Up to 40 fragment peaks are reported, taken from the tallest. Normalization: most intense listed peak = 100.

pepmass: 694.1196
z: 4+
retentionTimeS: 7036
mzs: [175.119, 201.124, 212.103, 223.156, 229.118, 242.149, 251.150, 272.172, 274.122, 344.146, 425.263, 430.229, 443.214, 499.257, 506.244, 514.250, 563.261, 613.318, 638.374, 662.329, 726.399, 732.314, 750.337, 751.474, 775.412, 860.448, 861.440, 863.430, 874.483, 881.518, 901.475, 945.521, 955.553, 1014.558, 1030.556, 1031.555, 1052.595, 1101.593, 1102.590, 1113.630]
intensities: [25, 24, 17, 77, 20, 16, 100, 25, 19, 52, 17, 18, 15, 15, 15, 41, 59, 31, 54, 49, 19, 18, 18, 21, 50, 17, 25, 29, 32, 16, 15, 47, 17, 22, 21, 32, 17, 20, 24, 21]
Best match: HLPNNEYIDRVEIAGPGFINVHLR, 90%
PTMs: none
Matched intensity: 31%
Protein: Arginine--tRNA ligase, cytoplasmic (Rars1, P40329)
Position in protein: 144-167
Protein's organism: Rattus norvegicus
Explained peaks: {"175.119": "y1", "212.103": "GPG internal", "223.156": "a2", "242.149": "IAG internal", "251.150": "b2", "425.263": "y3", "638.374": "y5", "861.440": "b15^2", "955.553": "y8", "1052.595": "y9"}
Looks chimeric with: DLDVAVLVGSM[Oxidation]PR (2+), giving b2 229.118, y2 272.172, b3 344.146, b4 443.214, y4 506.244, b5 514.250, y5 563.261, b6 613.318, y6 662.329, b7 726.399, y7 775.412, y8 874.483, y9 945.521

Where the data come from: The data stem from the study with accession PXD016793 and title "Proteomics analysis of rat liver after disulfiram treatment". Sample source (organism): Rattus norvegicus. The sample: strain: Sprague-Dawley; material: liver; treatment: disulfiram; dose: 100 mg/kg body weight; medium: standard diet; time: 12 weeks. Digestion protease: trypsin. Acquisition details: instrument Q Exactive, fragmentation HCD.